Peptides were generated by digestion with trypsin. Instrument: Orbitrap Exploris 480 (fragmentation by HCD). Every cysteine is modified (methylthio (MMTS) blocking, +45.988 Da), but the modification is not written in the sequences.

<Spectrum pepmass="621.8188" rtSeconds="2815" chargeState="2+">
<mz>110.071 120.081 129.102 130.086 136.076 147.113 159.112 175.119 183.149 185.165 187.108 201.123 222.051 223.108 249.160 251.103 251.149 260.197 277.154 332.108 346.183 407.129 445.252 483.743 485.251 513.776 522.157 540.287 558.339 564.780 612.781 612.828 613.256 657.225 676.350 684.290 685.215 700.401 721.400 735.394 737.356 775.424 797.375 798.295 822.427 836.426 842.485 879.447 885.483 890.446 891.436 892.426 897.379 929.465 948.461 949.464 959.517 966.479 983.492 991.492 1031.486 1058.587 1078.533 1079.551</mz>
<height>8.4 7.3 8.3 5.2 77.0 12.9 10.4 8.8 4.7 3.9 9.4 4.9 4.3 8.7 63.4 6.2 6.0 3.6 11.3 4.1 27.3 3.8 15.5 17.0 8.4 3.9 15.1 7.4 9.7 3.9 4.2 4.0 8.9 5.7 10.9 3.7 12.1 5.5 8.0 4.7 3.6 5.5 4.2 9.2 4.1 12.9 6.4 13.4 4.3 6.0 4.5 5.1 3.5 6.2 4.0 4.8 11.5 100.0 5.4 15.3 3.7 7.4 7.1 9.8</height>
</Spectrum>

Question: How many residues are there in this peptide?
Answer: It contains 10 residues.

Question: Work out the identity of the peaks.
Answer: 175.119 -> y1 +R; 485.251 -> y3 +YF; 735.394 -> y5 +IH; 822.427 -> y6 +S; 879.447 -> y7 +G; 966.479 -> y8 +S; 483.743 -> y8(2+); 540.287 -> y9(2+) +I; 277.154 -> b2 +YI; 948.461 -> y8-18; 249.160 -> a2; 201.123 -> internal IS; 251.149 -> internal IH; 110.071 -> immonium H; 120.081 -> immonium F; 136.076 -> immonium Y

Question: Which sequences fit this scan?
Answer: YISGSIHYFR
Estimated confidence: 0.95
Probable co-eluting peptide: YSTDVSVDEVK (2+), giving 147.113 -> y1; 251.103 -> b2; 676.350 -> y6; 775.424 -> y7; 890.446 -> y8; 991.492 -> y9; 1078.533 -> y10